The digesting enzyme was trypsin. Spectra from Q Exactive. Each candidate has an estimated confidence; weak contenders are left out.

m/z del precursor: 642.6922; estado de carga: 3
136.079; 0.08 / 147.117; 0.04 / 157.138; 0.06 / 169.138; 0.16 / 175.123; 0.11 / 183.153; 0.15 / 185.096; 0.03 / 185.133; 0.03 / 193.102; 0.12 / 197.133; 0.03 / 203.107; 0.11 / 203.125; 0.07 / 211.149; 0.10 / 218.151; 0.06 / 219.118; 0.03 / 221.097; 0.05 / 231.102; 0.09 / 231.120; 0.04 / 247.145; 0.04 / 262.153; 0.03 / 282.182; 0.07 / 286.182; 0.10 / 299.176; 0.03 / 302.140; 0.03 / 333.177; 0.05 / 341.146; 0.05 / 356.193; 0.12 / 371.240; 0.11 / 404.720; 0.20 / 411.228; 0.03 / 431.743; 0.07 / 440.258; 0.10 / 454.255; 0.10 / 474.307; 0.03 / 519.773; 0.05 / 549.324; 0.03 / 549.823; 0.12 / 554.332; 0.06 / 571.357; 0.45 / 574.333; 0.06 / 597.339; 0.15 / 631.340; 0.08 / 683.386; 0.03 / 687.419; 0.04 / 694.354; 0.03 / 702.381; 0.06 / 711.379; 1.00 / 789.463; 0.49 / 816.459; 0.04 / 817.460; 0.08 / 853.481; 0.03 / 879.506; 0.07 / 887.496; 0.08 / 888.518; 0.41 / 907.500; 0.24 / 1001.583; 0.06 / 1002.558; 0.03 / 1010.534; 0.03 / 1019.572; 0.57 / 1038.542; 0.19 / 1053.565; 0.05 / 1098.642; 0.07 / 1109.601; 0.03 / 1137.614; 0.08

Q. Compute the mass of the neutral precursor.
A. 1925.055 Da; that is (m/z − 1.00728) times 3.

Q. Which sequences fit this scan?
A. RLTPENPVMVFAPSVLR - firm, 99%

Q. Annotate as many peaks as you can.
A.
711.379,b6+
1019.572,y9+
789.463,y7+
571.357,y5+
907.500,b8+
404.720,b7++
1038.542,b9+
597.339,b5+
356.193,b6++
371.240,b3+
454.255,b8++
286.182,y5++
1137.614,b10+
879.506,a8+
554.332,y5-NH3+
341.146,int. PEN
519.773,b9++
247.145,int. VF
683.386,a6+
474.307,y4+
694.354,b6-NH3+
299.176,b5++
Probable co-eluting peptide: ALPLAELAQLSR, charge 2, m/z 641.38; its peaks: y2+ 262.153, b3+ 282.182, y5+ 574.333, y6+ 687.419, y7+ 816.459, y8+ 887.496